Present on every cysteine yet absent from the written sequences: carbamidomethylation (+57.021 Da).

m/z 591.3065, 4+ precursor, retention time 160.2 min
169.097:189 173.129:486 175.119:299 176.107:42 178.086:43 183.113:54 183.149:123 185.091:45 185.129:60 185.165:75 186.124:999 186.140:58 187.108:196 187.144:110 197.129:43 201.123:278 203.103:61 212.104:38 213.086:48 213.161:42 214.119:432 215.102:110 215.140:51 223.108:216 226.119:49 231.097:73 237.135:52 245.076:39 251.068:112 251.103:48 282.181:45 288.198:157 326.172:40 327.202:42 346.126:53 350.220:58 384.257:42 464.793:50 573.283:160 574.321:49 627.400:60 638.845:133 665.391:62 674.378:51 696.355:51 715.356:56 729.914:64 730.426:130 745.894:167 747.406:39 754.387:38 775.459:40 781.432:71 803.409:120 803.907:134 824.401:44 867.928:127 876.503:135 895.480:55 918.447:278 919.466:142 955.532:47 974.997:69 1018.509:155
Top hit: NVISLTEDVDEFRNKLQGER
Probability: 99%
Theoretical neutral mass: 2361.1925 Da
Mass error: +1.9 ppm
Share of listed intensity explained: 66%
From protein: Integrin beta-4 (ITGB4, P16144)
Position in protein: 205-224
Taxon: Homo sapiens
Fragment assignments:
169.097 189 ?
173.129 486 internal IS-CO
175.119 299 y1
176.107 42 ?
178.086 43 ?
183.113 54 internal IS-H2O
183.149 123 ?
185.091 45 ?
185.129 60 ?
185.165 75 internal VI-CO
186.124 999 a2
186.140 58 ?
187.108 196 internal DV-CO
187.144 110 internal LT-CO
197.129 43 internal LT-H2O
201.123 278 internal IS
203.103 61 internal TE-CO
212.104 38 ?
213.086 48 internal TE-H2O
213.161 42 internal VI
214.119 432 b2
215.102 110 internal DV
215.140 51 internal LT
223.108 216 ?
226.119 49 ?
231.097 73 internal TE
237.135 52 ?
245.076 39 internal ED
251.068 112 ?
251.103 48 ?
282.181 45 ?
288.198 157 ?
326.172 40 ?
327.202 42 b3
346.126 53 internal TED
350.220 58 ?
384.257 42 ?
464.793 50 ?
573.283 160 ?
574.321 49 y9++
627.400 60 ?
638.845 133 y10++
665.391 62 ?
674.378 51 ?
696.355 51 y11++
715.356 56 ?
729.914 64 ?
730.426 130 y6
745.894 167 y12++
747.406 39 ?
754.387 38 ?
775.459 40 ?
781.432 71 ?
803.409 120 y13++
803.907 134 y13++ iso1
824.401 44 ?
867.928 127 y14++
876.503 135 ?
895.480 55 ?
918.447 278 y15++
919.466 142 ?
955.532 47 ?
974.997 69 y16++
1018.509 155 y17++

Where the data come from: Source organism: Homo sapiens. Protein cleavage by trypsin. Dissociation method: HCD.